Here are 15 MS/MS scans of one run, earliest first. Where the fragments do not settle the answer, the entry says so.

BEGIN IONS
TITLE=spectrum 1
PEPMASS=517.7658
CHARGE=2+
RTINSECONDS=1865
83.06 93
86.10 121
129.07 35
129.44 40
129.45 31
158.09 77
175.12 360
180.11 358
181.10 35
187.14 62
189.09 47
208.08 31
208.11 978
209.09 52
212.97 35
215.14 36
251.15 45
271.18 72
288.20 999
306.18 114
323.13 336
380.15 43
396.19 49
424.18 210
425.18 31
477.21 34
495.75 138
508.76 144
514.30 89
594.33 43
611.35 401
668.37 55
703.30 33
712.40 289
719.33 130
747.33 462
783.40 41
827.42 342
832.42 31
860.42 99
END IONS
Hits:
1. QPD[Dehydrated]TPPELR, probability 45%
Labelled peaks:
288.20,y2
208.11,b2-18
747.33,b7
611.35,y5
175.12,y1
323.13,b3
712.40,y6
424.18,b4
508.76,precursor-18(2+)
719.33,a7
86.10,imm L/I
306.18,y5(2+)
860.42,b8
514.30,y4
158.09,y1-17
271.18,y2-17
209.09,b2-17
396.19,a4
594.33,y5-17
832.42,a8

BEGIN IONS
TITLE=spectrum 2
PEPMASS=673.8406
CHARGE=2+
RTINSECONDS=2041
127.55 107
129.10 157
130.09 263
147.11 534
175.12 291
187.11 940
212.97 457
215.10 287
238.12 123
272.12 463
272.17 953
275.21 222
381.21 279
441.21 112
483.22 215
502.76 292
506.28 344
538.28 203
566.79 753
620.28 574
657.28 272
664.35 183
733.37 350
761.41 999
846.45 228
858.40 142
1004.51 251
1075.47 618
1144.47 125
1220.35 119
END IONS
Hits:
1. DVGAGTLLHGC[Trioxidation]KK, probability 85%
Labelled peaks:
187.11,a2
566.79,y11(2+)
620.28,y5
147.11,y1
272.12,b3
733.37,y6
502.76,y9(2+)
215.10,b2
130.09,y1-17
1004.51,y9
846.45,y7
275.21,y2
483.22,y4
538.28,y10(2+)
129.10,y1-18

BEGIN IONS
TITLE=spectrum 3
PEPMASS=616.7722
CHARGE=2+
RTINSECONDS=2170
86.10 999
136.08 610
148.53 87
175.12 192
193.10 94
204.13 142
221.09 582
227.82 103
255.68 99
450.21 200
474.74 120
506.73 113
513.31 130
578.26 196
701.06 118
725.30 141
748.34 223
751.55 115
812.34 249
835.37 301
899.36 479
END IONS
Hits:
1. YGLSSM[Oxidation]QGW[Dioxidation]R, probability 85%
Labelled peaks:
86.10,imm L/I
136.08,imm Y
221.09,b2
899.36,y7
835.37,y7-64
812.34,y6
748.34,y6-64
450.21,y3
578.26,y4
175.12,y1
725.30,y5
506.73,y8(2+)
193.10,a2

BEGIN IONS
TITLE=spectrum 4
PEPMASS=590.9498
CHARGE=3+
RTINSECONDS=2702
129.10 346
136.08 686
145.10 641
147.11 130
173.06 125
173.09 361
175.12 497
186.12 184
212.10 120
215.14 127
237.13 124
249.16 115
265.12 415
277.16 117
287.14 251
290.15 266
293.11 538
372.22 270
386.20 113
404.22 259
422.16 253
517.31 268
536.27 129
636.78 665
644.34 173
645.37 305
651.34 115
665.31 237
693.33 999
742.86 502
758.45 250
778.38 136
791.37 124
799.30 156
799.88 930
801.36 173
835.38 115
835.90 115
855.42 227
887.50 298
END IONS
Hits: none found

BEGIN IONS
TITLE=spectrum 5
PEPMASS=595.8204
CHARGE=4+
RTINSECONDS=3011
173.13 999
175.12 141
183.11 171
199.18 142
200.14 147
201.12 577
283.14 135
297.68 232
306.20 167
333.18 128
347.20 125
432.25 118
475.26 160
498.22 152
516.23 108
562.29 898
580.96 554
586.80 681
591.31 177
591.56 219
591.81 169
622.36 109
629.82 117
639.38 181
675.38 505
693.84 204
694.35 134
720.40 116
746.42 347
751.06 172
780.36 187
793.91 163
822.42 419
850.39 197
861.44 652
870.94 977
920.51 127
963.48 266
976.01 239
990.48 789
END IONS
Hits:
1. KN[Deamidated]GKPLPGSLQSLRPDEEVGEK at M+1, probability 90%
Labelled peaks:
870.94,y16(2+)
580.96,y16(3+)
822.42,y15(2+)
976.01,y18(2+)
591.56,precursor-17(4+) M+1
693.84,y12(2+)
639.38,b6
591.31,precursor-17(4+)
751.06,y21(3+)
591.81,precursor-17(4+) M+2
793.91,y14(2+)
283.14,b3-18
333.18,y3
432.25,y4
629.82,y11(2+)
622.36,b6-17

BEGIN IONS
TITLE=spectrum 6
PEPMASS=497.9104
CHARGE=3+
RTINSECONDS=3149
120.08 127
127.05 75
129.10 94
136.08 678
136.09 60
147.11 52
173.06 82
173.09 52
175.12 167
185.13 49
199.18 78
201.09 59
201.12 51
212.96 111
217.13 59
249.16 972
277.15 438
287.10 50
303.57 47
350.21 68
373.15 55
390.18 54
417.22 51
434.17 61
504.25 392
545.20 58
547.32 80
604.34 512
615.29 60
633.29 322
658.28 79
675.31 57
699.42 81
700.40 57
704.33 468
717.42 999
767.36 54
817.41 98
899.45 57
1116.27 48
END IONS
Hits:
1. GN[Deamidated]NFQILAESQNR, probability 90%
2. GNN[Deamidated]FQILAESQNR, probability 5%
These differ only in where the modification sits.
Labelled peaks for the first candidate:
704.33,y6
504.25,y4
633.29,y5
175.12,y1
120.08,imm F
817.41,y7
173.06,b2
658.28,b6-17
434.17,b4
615.29,y5-18
545.20,b5-17
675.31,b6
390.18,int NFQ
417.22,y3
287.10,b3

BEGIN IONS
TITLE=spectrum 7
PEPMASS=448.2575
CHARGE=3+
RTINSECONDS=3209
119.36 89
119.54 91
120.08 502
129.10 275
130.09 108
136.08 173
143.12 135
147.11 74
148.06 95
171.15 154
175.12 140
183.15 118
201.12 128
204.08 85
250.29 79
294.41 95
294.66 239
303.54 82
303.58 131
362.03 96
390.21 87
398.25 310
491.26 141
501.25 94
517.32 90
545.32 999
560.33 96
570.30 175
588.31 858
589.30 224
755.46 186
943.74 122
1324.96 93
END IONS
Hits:
1. RLQFPLPTSQR, probability 99%
Labelled peaks:
545.32,b4
588.31,y5
120.08,imm F
398.25,b3
294.66,y5(2+)
755.46,b6
570.30,y5-18
491.26,y4
175.12,y1
517.32,a4
390.21,y3

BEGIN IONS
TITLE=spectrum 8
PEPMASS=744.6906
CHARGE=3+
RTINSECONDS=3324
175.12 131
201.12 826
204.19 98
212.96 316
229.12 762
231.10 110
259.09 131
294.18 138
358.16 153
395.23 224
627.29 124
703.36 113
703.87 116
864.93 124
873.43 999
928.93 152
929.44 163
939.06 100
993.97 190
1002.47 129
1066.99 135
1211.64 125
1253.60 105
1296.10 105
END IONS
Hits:
1. VEEEPGDAHGGTQGFQVVTFK, probability 90%
Labelled peaks:
873.43,y17(2+)
201.12,a2
229.12,b2
395.23,y3
993.97,y19-17(2+)
929.44,y18-17(2+)
358.16,b3
294.18,y2
1066.99,y20(2+)
259.09,int EE
1002.47,y19(2+)
1211.64,y11
703.87,y13(2+) M+1
703.36,y13(2+)
231.10,int EE-28

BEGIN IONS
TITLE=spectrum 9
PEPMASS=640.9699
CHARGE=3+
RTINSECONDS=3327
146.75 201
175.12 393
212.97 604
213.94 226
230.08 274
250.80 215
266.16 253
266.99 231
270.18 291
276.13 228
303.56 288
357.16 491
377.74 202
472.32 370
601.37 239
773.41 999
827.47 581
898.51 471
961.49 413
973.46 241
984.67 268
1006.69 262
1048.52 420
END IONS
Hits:
1. SSENPMQVSSTGN[Deamidated]ELAIR, probability 85%
Labelled peaks:
773.41,y7
1048.52,y10
961.49,y9
175.12,y1
472.32,y4
601.37,y5

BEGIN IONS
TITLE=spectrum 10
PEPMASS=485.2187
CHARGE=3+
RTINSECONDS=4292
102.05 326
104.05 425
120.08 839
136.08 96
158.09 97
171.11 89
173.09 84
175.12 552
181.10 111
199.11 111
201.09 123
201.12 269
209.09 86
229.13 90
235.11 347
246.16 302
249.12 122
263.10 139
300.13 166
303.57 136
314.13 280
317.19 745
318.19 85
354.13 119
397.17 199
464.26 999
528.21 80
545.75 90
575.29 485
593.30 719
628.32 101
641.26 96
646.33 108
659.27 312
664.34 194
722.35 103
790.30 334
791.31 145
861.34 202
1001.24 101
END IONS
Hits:
1. DFTPT[Dehydrated]DMAEFAAR, probability 40%
2. DFTPTD[Dehydrated]MAEFAAR, probability 35%
3. DFT[Dehydrated]PTDMAEFAAR, probability 10%
These differ only in where the modification sits.
Labelled peaks for the first candidate:
464.26,y4
120.08,imm F
317.19,y3
593.30,y5
175.12,y1
575.29,y5-18
104.05,imm M
235.11,a2
790.30,b7
102.05,imm E
659.27,b6
246.16,y2
861.34,b8
397.17,int TPT[Dehydrated]D
664.34,y6
263.10,b2
201.09,int AE
249.12,int FT
181.10,int PT[Dehydrated]
199.11,int TP
646.33,y6-18
158.09,y1-17
545.75,y10(2+)
229.13,y2-17
171.11,int TP-28
173.09,int AE-28

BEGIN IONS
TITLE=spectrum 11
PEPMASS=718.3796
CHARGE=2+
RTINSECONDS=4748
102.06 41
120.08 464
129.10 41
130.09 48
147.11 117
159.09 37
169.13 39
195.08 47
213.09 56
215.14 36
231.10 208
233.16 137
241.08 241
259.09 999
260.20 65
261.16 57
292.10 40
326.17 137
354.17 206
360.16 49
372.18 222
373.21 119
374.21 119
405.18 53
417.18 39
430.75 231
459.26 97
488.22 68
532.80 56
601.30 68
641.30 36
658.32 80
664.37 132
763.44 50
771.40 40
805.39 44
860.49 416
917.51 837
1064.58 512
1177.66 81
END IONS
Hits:
1. EEIFGPVM[Dioxidation]QILK, probability 85%
Labelled peaks:
259.09,b2
917.51,y8
1064.58,y9
120.08,imm F
860.49,y7
241.08,b2-18
430.75,y7(2+)
372.18,b3
231.10,a2
354.17,b3-18
233.16,int IF-28
664.37,y5
147.11,y1
459.26,y8(2+)
1177.66,y10
488.22,int PVM[Dioxidation]Q
601.30,int PVM[Dioxidation]QI
260.20,y2
261.16,int IF
532.80,y9(2+)
405.18,int M[Dioxidation]QI
763.44,y6
360.16,int PVM[Dioxidation]
130.09,y1-17
102.06,a1
129.10,y1-18
292.10,int M[Dioxidation]Q
417.18,int GPVM[Dioxidation]

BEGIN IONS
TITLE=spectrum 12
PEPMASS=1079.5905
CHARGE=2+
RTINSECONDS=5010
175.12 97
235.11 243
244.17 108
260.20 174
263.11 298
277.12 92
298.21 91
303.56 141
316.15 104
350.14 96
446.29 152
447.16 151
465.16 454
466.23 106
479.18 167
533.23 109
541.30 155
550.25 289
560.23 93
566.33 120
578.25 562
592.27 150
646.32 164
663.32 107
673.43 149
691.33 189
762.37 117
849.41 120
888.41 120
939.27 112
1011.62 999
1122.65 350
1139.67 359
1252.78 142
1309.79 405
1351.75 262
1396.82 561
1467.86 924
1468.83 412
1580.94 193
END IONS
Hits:
1. M[Dioxidation]VSDLIASGIQPLQNLSVLK, probability 90%
Labelled peaks:
1011.62,y9
1467.86,y14
578.25,b5
1396.82,y13
465.16,b4
1309.79,y12
1139.67,y10
1122.65,y10-17
263.11,b2
550.25,a5
235.11,a2
1580.94,y15
691.33,b6
260.20,y2
446.29,y4
447.16,b4-18
673.43,y6
1252.78,y11
849.41,b8
566.33,int PLQNL
888.41,b9-18
762.37,b7
316.15,int SDL
350.14,b3
560.23,b5-18

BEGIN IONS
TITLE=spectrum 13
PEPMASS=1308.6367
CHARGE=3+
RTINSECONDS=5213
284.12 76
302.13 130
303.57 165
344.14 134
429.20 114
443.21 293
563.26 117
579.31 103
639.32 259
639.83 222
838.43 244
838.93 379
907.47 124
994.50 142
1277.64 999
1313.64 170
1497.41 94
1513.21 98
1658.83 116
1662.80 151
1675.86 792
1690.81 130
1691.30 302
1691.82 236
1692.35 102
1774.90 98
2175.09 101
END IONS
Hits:
1. VDLDVGGLENWVWAEDMAFVPTTVPWSPEHQIQR at M+2, probability 35%
2. VDLDVGGLEN[Deamidated]WVWAEDMAFVPTTVPWSPEHQIQR at M+1, probability 25%
The extra dalton could be deamidation or an isotope peak.
Labelled peaks for the first candidate:
1277.64,y10
1675.86,y14
838.93,y14(2+) M+1
443.21,b4
639.32,y10(2+)
838.43,y14(2+)
994.50,y8
344.14,int DLD
1690.81,y29(2+)
907.47,y7
1658.83,y14-17
1774.90,y15

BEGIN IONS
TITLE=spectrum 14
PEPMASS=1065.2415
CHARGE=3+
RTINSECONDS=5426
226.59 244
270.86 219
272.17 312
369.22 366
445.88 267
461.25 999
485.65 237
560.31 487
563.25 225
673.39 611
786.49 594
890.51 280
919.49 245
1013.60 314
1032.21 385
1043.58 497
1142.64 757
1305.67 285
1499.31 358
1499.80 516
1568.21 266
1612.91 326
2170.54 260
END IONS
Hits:
1. VPGPVQQALQSAEM[Oxidation]KLDEIEQVILVGGATR at M+1, probability 85%
Labelled peaks:
461.25,y5
1142.64,y11
673.39,y7
786.49,y8
1499.80,y14
560.31,y6
1612.91,y15
1013.60,y10
1305.67,b13
890.51,b9

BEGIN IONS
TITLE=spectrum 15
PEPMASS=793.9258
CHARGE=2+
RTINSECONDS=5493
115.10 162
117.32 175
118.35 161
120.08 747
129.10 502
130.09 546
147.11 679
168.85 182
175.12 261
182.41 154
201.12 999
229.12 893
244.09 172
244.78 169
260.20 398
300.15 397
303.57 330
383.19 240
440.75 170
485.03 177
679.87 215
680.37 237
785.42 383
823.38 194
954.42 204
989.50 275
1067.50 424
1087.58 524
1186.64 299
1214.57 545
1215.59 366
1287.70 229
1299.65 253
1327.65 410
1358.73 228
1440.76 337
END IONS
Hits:
1. DLATVVSDMIFLLK with a sodium ion in place of a proton (+21.982 Da) (unlocalised), probability 90%
Labelled peaks:
201.12,a2
229.12,b2
120.08,imm F
147.11,y1
130.09,y1-17
1214.57,b11
1087.58,y9
129.10,y1-18
1067.50,b10
1327.65,b12
260.20,y2
300.15,b3
785.42,precursor-17(2+)
1186.64,y10
383.19,b4-18
680.37,y12(2+) M+1
1287.70,y11
1358.73,y12
679.87,y12(2+)
954.42,b9
823.38,b8

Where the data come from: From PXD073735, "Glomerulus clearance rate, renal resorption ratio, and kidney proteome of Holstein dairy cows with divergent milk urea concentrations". The sample analysed here came from Bos taurus. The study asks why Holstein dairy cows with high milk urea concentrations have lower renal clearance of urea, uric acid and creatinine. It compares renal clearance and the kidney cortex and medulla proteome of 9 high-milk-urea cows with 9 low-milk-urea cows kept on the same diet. Recorded for this sample: strain: German Holstein; material: kidney cortex and medulla; medium: total mixed ration, 15% crude protein. Protease for the digest: trypsin. MS used: Q Exactive HF.